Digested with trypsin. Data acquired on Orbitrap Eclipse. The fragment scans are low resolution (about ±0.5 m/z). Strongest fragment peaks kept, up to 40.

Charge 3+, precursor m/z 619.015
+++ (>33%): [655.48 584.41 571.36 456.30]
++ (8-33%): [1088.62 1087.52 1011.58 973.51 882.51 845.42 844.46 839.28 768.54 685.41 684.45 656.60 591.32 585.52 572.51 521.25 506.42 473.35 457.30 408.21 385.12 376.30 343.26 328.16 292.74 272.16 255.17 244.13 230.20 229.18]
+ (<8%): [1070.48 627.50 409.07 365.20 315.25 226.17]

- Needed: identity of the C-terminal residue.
  Arginine, written R.

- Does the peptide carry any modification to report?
  Yes. Modification(s): a TMT 6/10/11-plex tag on the N-terminus and carbamidomethylation on C8.

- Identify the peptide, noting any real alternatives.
  [+229.1629]-IIQALNEC[+57.0215]LDALPR
How sure: 99%
Other candidates: none found

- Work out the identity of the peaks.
  255.17 y2-NH3+
272.16 y2+
292.74 b3++
315.25 a1+
343.26 b1+
456.30 y4+ or b2+
506.42 b7++
571.36 y5+
572.51 y5+ iso1
584.41 b3+
585.52 b3+ iso1
655.48 b4+
656.60 b4+ iso1
684.45 y6+
685.41 y6+ iso1
768.54 b5+
844.46 y7+
845.42 y7+ iso1
882.51 b6+
973.51 y8+
1011.58 b7+
1070.48 y9-NH3+
1087.52 y9+
1088.62 y9+ iso1

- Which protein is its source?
  Sedoheptulokinase (Shpk, Q9D5J6), residues 63 to 76.

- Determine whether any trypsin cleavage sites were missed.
  None were missed.